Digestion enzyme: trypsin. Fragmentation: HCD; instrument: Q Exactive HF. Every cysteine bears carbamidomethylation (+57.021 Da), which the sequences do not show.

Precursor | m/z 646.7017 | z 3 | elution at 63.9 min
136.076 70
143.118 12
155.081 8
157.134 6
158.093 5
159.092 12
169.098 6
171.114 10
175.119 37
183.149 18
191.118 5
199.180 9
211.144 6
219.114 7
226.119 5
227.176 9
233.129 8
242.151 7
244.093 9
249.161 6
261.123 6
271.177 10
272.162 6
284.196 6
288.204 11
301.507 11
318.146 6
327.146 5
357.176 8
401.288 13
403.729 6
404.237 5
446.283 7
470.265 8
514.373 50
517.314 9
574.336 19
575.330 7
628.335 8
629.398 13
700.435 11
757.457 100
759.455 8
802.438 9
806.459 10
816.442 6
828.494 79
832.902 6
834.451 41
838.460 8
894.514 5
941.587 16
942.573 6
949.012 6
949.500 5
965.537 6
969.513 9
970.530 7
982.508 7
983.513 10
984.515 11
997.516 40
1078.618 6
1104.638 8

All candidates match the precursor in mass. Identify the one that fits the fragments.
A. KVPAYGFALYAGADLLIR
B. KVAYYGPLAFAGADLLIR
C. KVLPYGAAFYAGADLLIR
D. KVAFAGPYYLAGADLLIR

Answer: D

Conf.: 0.99
Matched peaks:
  136.076 Y immonium
  143.118 VA-28 internal
  155.081 GP internal
  158.093 y1-17
  171.114 VA internal
  175.119 y1
  191.118 AF-28 internal
  199.180 LL-28 internal
  211.144 b2-17
  219.114 AF internal
  226.119 AGP internal
  227.176 LL internal
  233.129 PY-28 internal
  242.151 LAG internal
  244.093 GAD internal
  261.123 PY internal
  271.177 y2-17
  288.204 y2
  318.146 GPY internal
  357.176 GADL internal
  401.288 y3
  514.373 y4
  517.314 b5
  574.336 b6
  629.398 y5
  700.435 y6
  757.457 y7
  806.459 a8
  816.442 b8-18
  828.494 y8
  834.451 b8
  941.587 y9
  997.516 b9
  1104.638 y10